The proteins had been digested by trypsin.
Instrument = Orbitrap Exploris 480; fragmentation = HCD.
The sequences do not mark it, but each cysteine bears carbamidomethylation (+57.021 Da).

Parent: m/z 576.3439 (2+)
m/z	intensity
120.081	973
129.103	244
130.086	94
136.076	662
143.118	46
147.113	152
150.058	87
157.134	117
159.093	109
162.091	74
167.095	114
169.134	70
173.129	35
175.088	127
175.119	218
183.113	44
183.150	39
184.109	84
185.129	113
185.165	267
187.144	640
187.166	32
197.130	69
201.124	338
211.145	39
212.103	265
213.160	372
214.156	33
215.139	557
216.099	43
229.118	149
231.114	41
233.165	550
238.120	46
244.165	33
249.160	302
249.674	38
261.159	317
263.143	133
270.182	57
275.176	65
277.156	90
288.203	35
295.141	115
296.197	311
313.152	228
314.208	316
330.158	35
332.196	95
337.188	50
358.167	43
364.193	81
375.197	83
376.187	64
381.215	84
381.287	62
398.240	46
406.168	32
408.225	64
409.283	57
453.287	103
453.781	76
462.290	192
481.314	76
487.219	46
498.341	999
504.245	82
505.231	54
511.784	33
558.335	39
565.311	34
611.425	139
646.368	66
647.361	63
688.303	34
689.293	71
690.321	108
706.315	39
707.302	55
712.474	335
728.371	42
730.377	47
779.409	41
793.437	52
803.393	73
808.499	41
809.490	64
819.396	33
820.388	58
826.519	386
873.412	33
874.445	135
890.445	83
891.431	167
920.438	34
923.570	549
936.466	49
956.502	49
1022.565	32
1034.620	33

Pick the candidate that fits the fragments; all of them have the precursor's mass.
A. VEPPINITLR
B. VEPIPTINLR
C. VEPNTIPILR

Answer: C
How many b and y ions match? 6 for A, 6 for B and 9 for C.

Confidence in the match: 0.99
Assigned peaks: y1 = 175.119 | a2 = 201.124 | b2 = 229.118 | y2 = 288.203 | int PNT-H2O = 295.141 | int PNT = 313.152 | y8-H2O^2 = 453.287 | y8-NH3^2 = 453.781 | y8^2 = 462.290 | y4-NH3 = 481.314 | y4 = 498.341 | y5 = 611.425 | y6 = 712.474 | y7-H2O = 808.499 | y7-NH3 = 809.490 | y7 = 826.519 | y8 = 923.570